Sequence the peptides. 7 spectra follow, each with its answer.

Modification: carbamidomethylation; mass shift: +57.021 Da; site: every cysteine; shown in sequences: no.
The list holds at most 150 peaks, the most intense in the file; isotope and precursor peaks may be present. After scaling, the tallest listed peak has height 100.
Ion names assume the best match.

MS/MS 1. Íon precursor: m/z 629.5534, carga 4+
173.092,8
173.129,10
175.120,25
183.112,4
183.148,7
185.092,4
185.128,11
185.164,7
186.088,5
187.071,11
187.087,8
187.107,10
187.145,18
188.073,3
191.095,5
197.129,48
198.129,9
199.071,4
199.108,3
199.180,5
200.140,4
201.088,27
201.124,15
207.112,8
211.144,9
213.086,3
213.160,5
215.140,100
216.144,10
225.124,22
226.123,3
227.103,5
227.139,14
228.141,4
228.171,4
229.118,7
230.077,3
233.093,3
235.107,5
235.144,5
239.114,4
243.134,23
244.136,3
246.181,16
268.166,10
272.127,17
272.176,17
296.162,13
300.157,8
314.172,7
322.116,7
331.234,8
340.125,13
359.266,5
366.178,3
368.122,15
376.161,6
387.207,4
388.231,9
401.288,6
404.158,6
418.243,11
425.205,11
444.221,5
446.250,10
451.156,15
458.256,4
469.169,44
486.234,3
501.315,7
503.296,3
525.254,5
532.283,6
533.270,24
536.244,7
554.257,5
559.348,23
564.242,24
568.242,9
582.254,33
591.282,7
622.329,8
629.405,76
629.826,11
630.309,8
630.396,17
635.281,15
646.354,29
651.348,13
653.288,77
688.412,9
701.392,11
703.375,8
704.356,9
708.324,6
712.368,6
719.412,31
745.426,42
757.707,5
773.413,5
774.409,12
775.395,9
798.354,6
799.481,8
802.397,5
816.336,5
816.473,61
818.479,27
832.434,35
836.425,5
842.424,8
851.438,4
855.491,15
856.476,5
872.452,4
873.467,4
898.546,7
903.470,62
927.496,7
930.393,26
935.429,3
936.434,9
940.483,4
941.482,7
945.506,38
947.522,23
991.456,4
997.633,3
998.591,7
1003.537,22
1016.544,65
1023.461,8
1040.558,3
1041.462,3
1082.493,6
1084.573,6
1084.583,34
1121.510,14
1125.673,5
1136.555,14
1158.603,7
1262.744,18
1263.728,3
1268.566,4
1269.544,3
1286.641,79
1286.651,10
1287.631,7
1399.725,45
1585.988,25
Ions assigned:
* 215.14 = y4-17^2+
* 228.17 = y2-18
* 246.18 = y2
* 340.13 = a3
* 359.27 = y3
* 366.18 = internal HEV
* 368.12 = b3
* 387.21 = internal WIS
* 451.16 = b4-18
* 469.17 = b4
* 554.26 = a5
* 564.24 = b5-18
* 582.25 = b5
* 635.28 = b6-18
* 653.29 = b6
* 701.39 = y6-18
* 719.41 = y6
* 798.35 = b7-18
* 818.48 = y7
* 930.39 = b8
* 947.52 = y8
* 1084.58 = y9
* 1286.64 = y11
* 1399.73 = y12
Ranked matches:
1. DDHTLAYNWISDHEVSWSLVK | secure
Theoretical neutral mass: 2514.1816 Da
Cleavages seen: 13 of 20
Taxon: Streptomyces rimosus

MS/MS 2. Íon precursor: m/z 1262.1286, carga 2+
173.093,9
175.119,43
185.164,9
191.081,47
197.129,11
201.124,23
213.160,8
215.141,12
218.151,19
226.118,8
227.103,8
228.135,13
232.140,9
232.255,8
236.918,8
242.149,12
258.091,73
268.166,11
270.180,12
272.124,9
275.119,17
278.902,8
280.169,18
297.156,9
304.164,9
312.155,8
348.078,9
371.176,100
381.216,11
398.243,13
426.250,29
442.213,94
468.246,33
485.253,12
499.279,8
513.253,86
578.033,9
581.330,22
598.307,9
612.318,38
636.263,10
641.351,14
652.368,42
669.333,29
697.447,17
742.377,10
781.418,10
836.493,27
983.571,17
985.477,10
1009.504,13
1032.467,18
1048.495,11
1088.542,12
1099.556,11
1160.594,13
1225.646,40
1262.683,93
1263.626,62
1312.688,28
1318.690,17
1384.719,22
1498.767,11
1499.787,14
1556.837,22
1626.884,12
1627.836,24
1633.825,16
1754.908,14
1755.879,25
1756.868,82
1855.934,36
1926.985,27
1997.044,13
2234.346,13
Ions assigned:
* 201.12 = y2-17
* 218.15 = y2
* 371.18 = internal PCI
* 381.22 = y3
* 442.21 = internal PCIA
* 468.25 = y4
* 513.25 = internal PCIAA
* 581.33 = y5
* 598.31 = b6
* 612.32 = internal PCIAAV
* 641.35 = a7
* 652.37 = y6
* 669.33 = b7
* 836.49 = y8
* 983.57 = y9
* 1225.65 = y12
* 1312.69 = y13
* 1498.77 = y15
* 1755.88 = y17
* 1997.04 = y20
Ranked matches:
1. GVPCIAAVEQDASGNAFALALSYAK | secure
Theoretical neutral mass: 2522.2475 Da
Cleavages seen: 14 of 24
Taxon: Streptomyces rimosus

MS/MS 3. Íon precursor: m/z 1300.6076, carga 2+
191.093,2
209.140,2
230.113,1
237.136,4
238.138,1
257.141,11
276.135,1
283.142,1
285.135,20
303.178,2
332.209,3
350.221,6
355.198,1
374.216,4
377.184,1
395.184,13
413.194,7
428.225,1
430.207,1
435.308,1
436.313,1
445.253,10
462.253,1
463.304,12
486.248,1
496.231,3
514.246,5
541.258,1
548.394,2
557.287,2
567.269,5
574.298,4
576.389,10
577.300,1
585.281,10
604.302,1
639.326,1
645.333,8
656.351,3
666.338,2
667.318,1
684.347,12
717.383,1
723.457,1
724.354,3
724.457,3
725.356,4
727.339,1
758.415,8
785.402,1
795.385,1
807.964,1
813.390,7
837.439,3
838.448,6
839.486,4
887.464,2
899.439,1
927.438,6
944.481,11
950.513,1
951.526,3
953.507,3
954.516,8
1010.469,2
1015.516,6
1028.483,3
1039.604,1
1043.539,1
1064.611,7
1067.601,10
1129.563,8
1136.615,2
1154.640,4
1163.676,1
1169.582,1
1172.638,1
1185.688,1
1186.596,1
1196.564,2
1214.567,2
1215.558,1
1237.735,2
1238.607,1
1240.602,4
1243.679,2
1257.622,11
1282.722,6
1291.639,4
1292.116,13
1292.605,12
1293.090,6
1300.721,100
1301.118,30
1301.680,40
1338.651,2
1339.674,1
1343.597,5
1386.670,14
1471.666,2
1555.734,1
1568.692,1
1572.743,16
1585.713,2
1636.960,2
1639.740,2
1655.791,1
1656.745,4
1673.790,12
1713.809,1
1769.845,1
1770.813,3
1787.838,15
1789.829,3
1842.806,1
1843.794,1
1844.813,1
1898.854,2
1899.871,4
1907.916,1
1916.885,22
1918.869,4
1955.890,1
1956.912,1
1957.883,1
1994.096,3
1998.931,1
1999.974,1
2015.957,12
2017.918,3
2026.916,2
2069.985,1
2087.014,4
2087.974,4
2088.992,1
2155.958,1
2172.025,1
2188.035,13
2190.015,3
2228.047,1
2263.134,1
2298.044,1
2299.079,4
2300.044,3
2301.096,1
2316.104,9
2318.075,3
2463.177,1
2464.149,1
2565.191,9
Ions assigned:
* 230.11 = internal QT
* 257.14 = a2
* 276.14 = internal FQ
* 285.14 = b2
* 303.18 = y2
* 374.22 = y3
* 377.18 = internal FQT
* 395.18 = b3-18
* 413.19 = b3
* 428.23 = y4-17
* 445.25 = y4
* 486.25 = a4
* 496.23 = b4-18
* 514.25 = b4
* 557.29 = a5
* 567.27 = b5-18
* 574.30 = y5
* 585.28 = b5
* 645.33 = y6
* 656.35 = a6
* 666.34 = b6-18
* 667.32 = b6-17
* 684.35 = b6
* 727.34 = b12-18^2+
* 758.42 = y7
* 785.40 = a7
* 795.39 = b7-18
* 813.39 = b7
* 887.46 = y8
* 899.44 = a8
* 927.44 = b8
* 944.48 = y9
* 1010.47 = b9-18
* 1015.52 = y10
* 1028.48 = b9
* 1129.56 = y11
* 1196.56 = b10-18
* 1214.57 = b10
* 1240.60 = y12-17
* 1257.62 = y12
* 1292.12 = prec-17^2+
* 1343.60 = b11
* 1386.67 = y13
* 1471.67 = b12
* 1555.73 = y14-17
* 1568.69 = b13-17
* 1572.74 = y14
* 1585.71 = b13
* 1639.74 = b14-17
* 1655.79 = y15-18
* 1656.75 = b14
* 1673.79 = y15
* 1769.85 = y16-18
* 1770.81 = y16-17
* 1787.84 = y16
* 1842.81 = b16
* 1843.79 = b16 M+1
* 1898.85 = y17-18
* 1899.87 = y17-17
* 1916.89 = y17
* 1955.89 = b17
* 1998.93 = y18-17
* 2015.96 = y18
* 2026.92 = b18
* 2069.99 = y19-17
* 2155.96 = b19
* 2188.04 = y20
* 2298.04 = b21
* 2299.08 = y21-17
* 2316.10 = y21
* 2463.18 = y22
Ranked matches:
1. HFQTAVENTWEQNAGEIAEAAQR | secure
Theoretical neutral mass: 2599.2051 Da
Cleavages seen: 21 of 22
Taxon: Streptomyces rimosus

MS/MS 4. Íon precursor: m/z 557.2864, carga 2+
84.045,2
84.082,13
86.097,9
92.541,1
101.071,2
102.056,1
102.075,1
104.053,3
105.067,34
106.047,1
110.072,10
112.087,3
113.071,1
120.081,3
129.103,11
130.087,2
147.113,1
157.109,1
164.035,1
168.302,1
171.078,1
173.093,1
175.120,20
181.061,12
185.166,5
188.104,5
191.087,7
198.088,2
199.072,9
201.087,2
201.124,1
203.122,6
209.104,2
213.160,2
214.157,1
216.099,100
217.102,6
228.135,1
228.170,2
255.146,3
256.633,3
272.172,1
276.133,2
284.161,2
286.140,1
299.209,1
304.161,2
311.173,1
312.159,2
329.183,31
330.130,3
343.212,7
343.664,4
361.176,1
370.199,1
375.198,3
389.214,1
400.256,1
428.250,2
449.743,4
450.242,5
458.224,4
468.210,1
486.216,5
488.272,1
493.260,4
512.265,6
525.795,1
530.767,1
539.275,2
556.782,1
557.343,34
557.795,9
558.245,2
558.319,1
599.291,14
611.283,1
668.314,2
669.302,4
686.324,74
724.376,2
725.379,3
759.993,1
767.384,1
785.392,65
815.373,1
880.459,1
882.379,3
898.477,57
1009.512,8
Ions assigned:
* 84.05 = immonium E-18
* 86.10 = immonium L/I
* 101.07 = immonium Q
* 102.06 = immonium E
* 110.07 = immonium H
* 112.09 = immonium R-17
* 157.11 = y1-18
* 173.09 = internal AE-28
* 175.12 = y1
* 185.17 = internal LV-28
* 188.10 = a2
* 198.09 = b2-18
* 199.07 = b2-17
* 201.09 = internal AE
* 209.10 = internal HA
* 213.16 = internal LV
* 216.10 = b2
* 217.10 = b2 M+1
* 304.16 = y2
* 311.17 = b3-18
* 312.16 = b3-17
* 329.18 = b3
* 343.66 = y6^2+
* 375.20 = y3
* 400.26 = a4
* 428.25 = b4
* 449.74 = y8^2+
* 450.24 = y8^2+ M+1
* 599.29 = y5
* 668.31 = y6-18
* 669.30 = y6-17
* 686.32 = y6
* 767.38 = y7-18
* 785.39 = y7
* 880.46 = y8-18
* 898.48 = y8
* 1009.51 = y9-17
Ranked matches:
1. SQLVSSHAER | secure
Theoretical neutral mass: 1112.5574 Da
Cleavages seen: 7 of 9
Taxon: Streptomyces rimosus

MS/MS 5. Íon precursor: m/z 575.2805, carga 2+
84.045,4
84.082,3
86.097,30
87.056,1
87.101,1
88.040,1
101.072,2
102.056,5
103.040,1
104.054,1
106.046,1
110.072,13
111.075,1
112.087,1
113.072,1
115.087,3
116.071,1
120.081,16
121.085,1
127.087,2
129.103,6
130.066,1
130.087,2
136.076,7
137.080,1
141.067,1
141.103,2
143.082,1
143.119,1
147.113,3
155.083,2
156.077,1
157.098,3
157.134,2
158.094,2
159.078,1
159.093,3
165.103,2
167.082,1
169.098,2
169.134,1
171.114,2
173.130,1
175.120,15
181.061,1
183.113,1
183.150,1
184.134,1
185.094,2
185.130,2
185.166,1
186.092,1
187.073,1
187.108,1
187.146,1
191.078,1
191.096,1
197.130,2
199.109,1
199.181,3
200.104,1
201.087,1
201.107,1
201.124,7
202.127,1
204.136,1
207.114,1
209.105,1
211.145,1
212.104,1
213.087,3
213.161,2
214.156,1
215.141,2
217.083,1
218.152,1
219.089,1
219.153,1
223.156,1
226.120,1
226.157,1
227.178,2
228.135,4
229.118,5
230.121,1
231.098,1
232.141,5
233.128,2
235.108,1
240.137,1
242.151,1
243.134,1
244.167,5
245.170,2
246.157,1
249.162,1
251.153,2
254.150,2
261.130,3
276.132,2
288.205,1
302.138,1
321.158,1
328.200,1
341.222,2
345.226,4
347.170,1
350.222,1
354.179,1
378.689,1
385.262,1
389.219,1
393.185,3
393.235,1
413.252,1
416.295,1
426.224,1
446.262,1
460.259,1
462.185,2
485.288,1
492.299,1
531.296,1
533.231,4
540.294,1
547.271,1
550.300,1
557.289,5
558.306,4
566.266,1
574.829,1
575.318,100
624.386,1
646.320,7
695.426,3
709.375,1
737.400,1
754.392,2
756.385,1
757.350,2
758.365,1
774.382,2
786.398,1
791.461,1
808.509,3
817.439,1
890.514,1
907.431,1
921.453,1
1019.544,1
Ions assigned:
* 84.05 = immonium Q-17
* 86.10 = immonium L/I
* 87.10 = immonium L/I M+1
* 88.04 = a1
* 101.07 = immonium Q
* 112.09 = immonium R-17
* 120.08 = immonium F
* 121.09 = immonium F M+1
* 158.09 = y1-17
* 175.12 = y1
* 201.12 = a2
* 202.13 = a2 M+1
* 229.12 = b2
* 230.12 = b2 M+1
* 232.14 = y2
* 347.17 = y3
* 378.69 = y7-18^2+
* 389.22 = internal LFQ
* 460.26 = internal FQLA
* 533.23 = y5
* 646.32 = y6
* 757.35 = y7-17
* 774.38 = y7
* 921.45 = y8
Ranked matches:
1. DLFQLADDGR | secure
Theoretical neutral mass: 1148.5462 Da
Cleavages seen: 7 of 9
Taxon: Streptomyces rimosus

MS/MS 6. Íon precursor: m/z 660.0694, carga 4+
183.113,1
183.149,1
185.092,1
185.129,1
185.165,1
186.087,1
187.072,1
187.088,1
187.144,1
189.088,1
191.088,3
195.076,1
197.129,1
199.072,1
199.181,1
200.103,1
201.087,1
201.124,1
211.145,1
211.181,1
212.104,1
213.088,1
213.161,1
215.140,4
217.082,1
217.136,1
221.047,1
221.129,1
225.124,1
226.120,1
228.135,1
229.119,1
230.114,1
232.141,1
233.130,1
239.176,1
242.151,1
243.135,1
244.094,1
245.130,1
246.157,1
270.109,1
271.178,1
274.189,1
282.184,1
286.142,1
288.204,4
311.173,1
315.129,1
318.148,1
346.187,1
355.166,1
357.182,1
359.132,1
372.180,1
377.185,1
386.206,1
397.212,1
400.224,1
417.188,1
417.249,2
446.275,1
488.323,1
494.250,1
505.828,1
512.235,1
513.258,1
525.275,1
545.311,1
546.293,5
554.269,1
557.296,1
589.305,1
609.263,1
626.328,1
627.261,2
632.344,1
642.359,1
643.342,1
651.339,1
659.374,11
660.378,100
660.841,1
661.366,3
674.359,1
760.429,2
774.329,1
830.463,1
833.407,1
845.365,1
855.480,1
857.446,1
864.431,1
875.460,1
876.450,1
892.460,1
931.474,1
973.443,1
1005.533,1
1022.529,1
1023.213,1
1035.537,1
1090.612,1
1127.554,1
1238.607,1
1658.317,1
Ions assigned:
* 215.14 = a2
* 225.12 = b2-18
* 243.14 = b2
* 271.18 = y2-17
* 282.18 = internal LPA
* 288.20 = y2
* 372.18 = internal LEE
* 397.21 = internal PALD
* 400.22 = y3-17
* 417.25 = y3
* 546.29 = y4
* 642.36 = y5-17
* 760.43 = y6
* 857.45 = y7-18
* 875.46 = y7
* 876.45 = y15-17^2+
* 1022.53 = y8
* 1238.61 = y10
Ranked matches:
1. ELPALDDDFAQLASEFDTLEELR | probable
Theoretical neutral mass: 2636.2494 Da
Cleavages seen: 8 of 22
Taxon: Streptomyces rimosus

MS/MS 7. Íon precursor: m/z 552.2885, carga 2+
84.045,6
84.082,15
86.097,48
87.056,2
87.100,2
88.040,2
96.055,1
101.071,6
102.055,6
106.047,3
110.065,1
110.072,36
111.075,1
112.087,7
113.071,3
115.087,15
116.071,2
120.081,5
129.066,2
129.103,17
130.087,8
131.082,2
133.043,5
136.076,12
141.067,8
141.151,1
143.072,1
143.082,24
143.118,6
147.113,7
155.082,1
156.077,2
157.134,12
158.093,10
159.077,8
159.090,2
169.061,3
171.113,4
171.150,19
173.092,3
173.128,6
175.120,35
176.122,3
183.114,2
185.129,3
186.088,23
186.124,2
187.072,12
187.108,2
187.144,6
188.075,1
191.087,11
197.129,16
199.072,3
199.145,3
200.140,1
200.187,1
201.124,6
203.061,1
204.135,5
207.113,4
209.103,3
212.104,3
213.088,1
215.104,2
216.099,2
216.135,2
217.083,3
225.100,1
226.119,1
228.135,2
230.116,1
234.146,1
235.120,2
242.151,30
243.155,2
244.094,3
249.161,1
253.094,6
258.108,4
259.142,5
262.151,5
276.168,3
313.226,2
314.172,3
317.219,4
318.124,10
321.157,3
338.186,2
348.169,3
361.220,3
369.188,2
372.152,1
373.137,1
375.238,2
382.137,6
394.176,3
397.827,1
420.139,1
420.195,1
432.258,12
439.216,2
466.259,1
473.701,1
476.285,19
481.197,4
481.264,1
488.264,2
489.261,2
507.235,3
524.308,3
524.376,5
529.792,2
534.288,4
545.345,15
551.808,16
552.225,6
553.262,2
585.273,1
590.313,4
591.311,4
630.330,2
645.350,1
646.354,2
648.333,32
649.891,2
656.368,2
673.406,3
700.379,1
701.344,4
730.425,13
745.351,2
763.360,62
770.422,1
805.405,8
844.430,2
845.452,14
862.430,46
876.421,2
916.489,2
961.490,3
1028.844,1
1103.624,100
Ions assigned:
* 88.04 = immonium D
* 112.09 = immonium R-17
* 115.09 = a2
* 143.08 = b2
* 158.09 = y1-17
* 175.12 = y1
* 176.12 = y1 M+1
* 242.15 = b3
* 243.16 = b3 M+1
* 259.14 = y2-17
* 276.17 = y2
* 314.17 = internal VVD
* 375.24 = y3
* 476.29 = y4
* 591.31 = y5
* 648.33 = y6
* 745.35 = y7-18
* 763.36 = y7
* 862.43 = y8
* 961.49 = y9
Ranked matches:
1. AAVVDGDTVTR | secure
Theoretical neutral mass: 1102.5619 Da
Cleavages seen: 9 of 10
Taxon: Streptomyces rimosus

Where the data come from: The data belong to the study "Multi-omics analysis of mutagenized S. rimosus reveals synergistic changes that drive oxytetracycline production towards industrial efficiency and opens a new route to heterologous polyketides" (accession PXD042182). Sample from Streptomyces rimosus subsp. rimosus. Protease for the digest: trypsin. Instrument for these spectra: Q Exactive HF. Multiply charged fragments may be listed at their singly charged m/z, since the data were charge-deconvoluted.